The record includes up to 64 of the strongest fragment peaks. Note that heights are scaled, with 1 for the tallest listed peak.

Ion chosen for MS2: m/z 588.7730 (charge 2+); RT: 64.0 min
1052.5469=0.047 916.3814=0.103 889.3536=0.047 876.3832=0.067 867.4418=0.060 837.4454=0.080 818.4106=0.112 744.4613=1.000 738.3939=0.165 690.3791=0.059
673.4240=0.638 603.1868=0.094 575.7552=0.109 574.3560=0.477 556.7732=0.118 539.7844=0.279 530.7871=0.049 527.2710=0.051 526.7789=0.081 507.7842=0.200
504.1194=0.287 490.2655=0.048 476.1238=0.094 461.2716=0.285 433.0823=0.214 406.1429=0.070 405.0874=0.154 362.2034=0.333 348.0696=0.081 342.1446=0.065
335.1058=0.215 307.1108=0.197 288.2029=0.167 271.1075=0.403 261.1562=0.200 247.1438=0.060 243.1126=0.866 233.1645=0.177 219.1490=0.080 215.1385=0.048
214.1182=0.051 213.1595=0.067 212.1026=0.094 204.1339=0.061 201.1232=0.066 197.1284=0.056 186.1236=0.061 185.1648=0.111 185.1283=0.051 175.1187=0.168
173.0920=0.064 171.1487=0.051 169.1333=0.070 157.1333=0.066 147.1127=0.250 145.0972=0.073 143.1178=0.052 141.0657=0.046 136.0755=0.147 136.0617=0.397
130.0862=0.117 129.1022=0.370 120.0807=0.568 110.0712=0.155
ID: (+42.01)-M(+15.99)Y(+79.97)AVIVTGGK (0.99)
Chemical formula: C49H82N11O18PS
Precursor error: +1.4 ppm
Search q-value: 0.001
From protein: Large ribosomal subunit protein bL21 (rplU, Q9HVL6)
Position in protein: 1-10
Taxon: Pseudomonas aeruginosa
Measured neutral mass: 1175.531 Da
Annotation: [(147.1127, "y1 +K"), (204.1339, "y2 +G"), (261.1562, "y3 +G"), (362.2034, "y4 +T"), (461.2716, "y5 +V"), (574.3560, "y6 +I"), (673.4240, "y7 +V"), (744.4613, "y8 +A"), (433.0823, "b2 +(+42.01)-M(+15.99)Y(+79.97)"), (504.1194, "b3 +A"), (603.1868, "b4 +V"), (916.3814, "b7 +IVT"), (129.1022, "y1-H2O"), (130.0862, "y1-NH3"), (186.1236, "y2-H2O"), (405.0874, "a2"), (476.1238, "a3"), (539.7844, "prec-H3PO4++"), (556.7732, "prec-CH4SO++"), (185.1648, "internal-VI-CO"), (201.1232, "internal-VT"), (213.1595, "internal-VI"), (136.0755, "immonium Y")]

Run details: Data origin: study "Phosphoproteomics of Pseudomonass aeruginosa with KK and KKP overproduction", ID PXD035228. Sample species: Pseudomonas aeruginosa PAO1. Experimental condition: strain: PAO1; genotype: overexpression of pfkA-pfkB-pfpC (KKP) from pHERD20T; treatment: L-arabinose induction; medium: LB with ampicillin. The peptides come from proteins digested with trypsin. Instrument: Q Exactive HF; fragmentation: HCD.